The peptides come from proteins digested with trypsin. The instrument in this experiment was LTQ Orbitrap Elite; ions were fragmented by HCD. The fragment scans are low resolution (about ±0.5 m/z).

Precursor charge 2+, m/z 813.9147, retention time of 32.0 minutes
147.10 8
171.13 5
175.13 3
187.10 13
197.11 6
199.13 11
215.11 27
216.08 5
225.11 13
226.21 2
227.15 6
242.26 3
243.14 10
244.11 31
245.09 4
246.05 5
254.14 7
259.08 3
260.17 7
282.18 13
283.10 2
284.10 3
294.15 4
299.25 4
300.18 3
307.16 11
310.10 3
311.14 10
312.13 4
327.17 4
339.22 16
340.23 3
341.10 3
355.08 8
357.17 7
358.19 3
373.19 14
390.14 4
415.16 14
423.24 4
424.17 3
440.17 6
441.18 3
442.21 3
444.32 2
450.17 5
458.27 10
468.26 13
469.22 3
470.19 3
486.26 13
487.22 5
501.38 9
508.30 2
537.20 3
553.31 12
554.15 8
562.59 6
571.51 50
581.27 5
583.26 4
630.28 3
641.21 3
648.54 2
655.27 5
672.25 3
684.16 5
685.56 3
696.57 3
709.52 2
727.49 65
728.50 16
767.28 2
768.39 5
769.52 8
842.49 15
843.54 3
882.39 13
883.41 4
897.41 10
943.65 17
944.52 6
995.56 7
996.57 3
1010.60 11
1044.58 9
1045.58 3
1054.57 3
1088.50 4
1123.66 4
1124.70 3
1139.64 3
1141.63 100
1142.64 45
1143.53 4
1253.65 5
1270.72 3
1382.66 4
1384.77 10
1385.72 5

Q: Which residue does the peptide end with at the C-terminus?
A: Lysine, K.

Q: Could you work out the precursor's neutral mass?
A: Subtract 1.00728 from the m/z and multiply the result by 2: 1625.815 Da.

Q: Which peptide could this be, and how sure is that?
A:
1. ELGGEPTTDPEGAIIK - 99%

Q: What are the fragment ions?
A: y1 = 147.10; a2 = 215.11; b2-18 = 225.11; y2-18 = 242.26; b2 = 243.14; y2 = 260.17; b3-18 = 282.18; b3 = 300.18; b4-18 = 339.22; b4 = 357.17; y3 = 373.19; y4 = 444.32; a5 = 458.27; b5-18 = 468.26; b5 = 486.26; b5 13C = 487.22; y5 = 501.38; y11^2+ = 571.51; b6 = 583.26; y7-18 = 709.52; y7 = 727.49; y7 13C = 728.50; b8-18 = 767.28; y8 = 842.49; y8 13C = 843.54; b9-18 = 882.39; b9-18 13C = 883.41; y9 = 943.65; y9 13C = 944.52; y10 = 1044.58; y10 13C = 1045.58; y11-18 = 1123.66; y11 = 1141.63; y11 13C = 1142.64; y12-17 = 1253.65; y12 = 1270.72; y14 = 1384.77; y14 13C = 1385.72

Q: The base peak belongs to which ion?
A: m/z 1141.63: y11, the last 11 residues (PTTDPEGAIIK), charge 1+.

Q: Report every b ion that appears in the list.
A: b2, b3, b4, b5 and b6.

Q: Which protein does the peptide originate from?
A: Bacterioferritin (bfr, Q72C87, Nitratidesulfovibrio vulgaris), residues 71 to 86.